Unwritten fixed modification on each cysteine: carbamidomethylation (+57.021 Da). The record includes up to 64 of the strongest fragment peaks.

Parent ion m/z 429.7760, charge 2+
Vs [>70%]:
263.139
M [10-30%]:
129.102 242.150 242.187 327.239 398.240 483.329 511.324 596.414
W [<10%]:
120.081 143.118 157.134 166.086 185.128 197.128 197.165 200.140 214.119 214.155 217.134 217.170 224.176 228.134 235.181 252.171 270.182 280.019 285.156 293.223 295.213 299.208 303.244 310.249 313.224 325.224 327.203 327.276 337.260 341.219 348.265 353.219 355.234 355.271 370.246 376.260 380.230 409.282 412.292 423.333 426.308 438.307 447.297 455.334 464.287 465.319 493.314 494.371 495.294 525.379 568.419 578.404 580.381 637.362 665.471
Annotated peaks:
y1	166.086
y2	263.139
b2	242.187
b3	355.271
b4	426.308
b5	483.329
b6	596.414
b2-H2O	224.176
b3-H2O	337.260
b4-NH3	409.282
b5-H2O	465.319
b6-H2O	578.404
a3	327.276
a5	455.334
a6	568.419
int. IA-CO	157.134
int. IA	185.128
int. IAG	242.150
int. KIA	313.224
int. IAGL	355.234
int. KIAG	370.246
imm. F	120.081
Candidate sequences:
* LKIAGLPF: firm
PTMs: none
Molecular formula: C43H71N9O9
Monoisotopic mass: 857.5375 Da
Precursor mass error: -0.0 ppm
Share of listed intensity explained: 59%
Bond coverage: 6 of 7
From protein: Peptidase M24 domain-containing protein (CELE_W08E12.7, Q9N5B3)
Neutral mass: 857.537 Da

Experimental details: This one is from Caenorhabditis elegans. Sample details: strain: syp-4::ha(ie29); gfp::cosa-1(meIs8); genotype: HA-tagged SYP-4, GFP-tagged COSA-1; material: meiotic nuclei from germline; time: young adult (48 hours after L1); medium: peptone-enriched nematode growth medium with E. coli OP50; treatment: bait: anti-HA antibody (SYP-4::HA); extract: anti-HA immunoprecipitation, in-gel digestion. Proteins were proteolysed with chymotrypsin.